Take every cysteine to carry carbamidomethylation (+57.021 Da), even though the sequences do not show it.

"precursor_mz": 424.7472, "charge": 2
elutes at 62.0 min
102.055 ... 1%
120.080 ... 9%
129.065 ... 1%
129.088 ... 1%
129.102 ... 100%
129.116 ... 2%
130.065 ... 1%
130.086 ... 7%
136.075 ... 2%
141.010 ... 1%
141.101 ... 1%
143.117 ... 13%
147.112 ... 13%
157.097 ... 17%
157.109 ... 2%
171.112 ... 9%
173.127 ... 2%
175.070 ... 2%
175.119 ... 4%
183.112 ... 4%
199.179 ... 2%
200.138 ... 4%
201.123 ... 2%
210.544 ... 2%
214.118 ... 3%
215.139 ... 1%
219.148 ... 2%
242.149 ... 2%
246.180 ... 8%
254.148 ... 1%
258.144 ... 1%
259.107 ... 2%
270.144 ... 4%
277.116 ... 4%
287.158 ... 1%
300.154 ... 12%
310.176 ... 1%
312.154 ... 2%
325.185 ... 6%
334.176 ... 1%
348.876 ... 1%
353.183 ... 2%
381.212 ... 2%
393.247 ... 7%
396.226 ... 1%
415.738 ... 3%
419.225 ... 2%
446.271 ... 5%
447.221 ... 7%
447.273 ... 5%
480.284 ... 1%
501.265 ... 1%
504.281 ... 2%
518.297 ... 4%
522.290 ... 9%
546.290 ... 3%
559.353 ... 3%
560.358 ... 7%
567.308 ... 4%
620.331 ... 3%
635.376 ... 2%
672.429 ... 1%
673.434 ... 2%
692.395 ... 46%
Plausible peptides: {"GVGIEFVK": "99%"}
Modified residues: none
Elemental formula: C40H65N9O11
Precursor mass error: -0.6 ppm
Share of listed intensity explained: 72%
Organism: Marchantia polymorpha
Measured neutral mass: 847.480 Da
Fragment matches:
102.055 ... 1% imm. E
120.080 ... 9% imm. F
129.065 ... 1% n/a
129.088 ... 1% n/a
129.102 ... 100% a2
129.116 ... 2% n/a
130.065 ... 1% n/a
130.086 ... 7% y1-NH3
136.075 ... 2% n/a
141.010 ... 1% n/a
141.101 ... 1% n/a
143.117 ... 13% GI-CO internal
147.112 ... 13% y1
157.097 ... 17% b2
157.109 ... 2% n/a
171.112 ... 9% GI internal
173.127 ... 2% n/a
175.070 ... 2% n/a
175.119 ... 4% n/a
183.112 ... 4% n/a
199.179 ... 2% n/a
200.138 ... 4% n/a
201.123 ... 2% n/a
210.544 ... 2% n/a
214.118 ... 3% b3
215.139 ... 1% n/a
219.148 ... 2% n/a
242.149 ... 2% n/a
246.180 ... 8% y2
254.148 ... 1% n/a
258.144 ... 1% n/a
259.107 ... 2% EF-H2O internal
270.144 ... 4% n/a
277.116 ... 4% EF internal
287.158 ... 1% n/a
300.154 ... 12% GIE internal
310.176 ... 1% n/a
312.154 ... 2% n/a
325.185 ... 6% n/a
334.176 ... 1% n/a
348.876 ... 1% n/a
353.183 ... 2% n/a
381.212 ... 2% n/a
393.247 ... 7% y3
396.226 ... 1% n/a
415.738 ... 3% prec-H2O^2+
419.225 ... 2% n/a
446.271 ... 5% n/a
447.221 ... 7% GIEF internal
447.273 ... 5% n/a
480.284 ... 1% n/a
501.265 ... 1% n/a
504.281 ... 2% y4-H2O
518.297 ... 4% n/a
522.290 ... 9% y4
546.290 ... 3% n/a
559.353 ... 3% n/a
560.358 ... 7% n/a
567.308 ... 4% n/a
620.331 ... 3% n/a
635.376 ... 2% y5
672.429 ... 1% n/a
673.434 ... 2% n/a
692.395 ... 46% y6

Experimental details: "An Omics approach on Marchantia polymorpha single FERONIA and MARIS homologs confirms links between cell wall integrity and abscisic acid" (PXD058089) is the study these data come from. The sample was prepared from Marchantia polymorpha. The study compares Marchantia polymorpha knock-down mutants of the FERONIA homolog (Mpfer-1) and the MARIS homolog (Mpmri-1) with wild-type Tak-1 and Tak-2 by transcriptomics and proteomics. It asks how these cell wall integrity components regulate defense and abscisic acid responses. Conditions of this sample: run type: fraction series; material: thallus with rhizoids; pooled conditions: Tak-1, Tak-2, Mpfer-1, Mpmri-1; extract: strong cation exchange fractionation; fraction: SCX fraction 7. Proteins were subjected to digestion with trypsin. Tandem mass spectra were obtained on Q Exactive Plus by means of HCD fragmentation.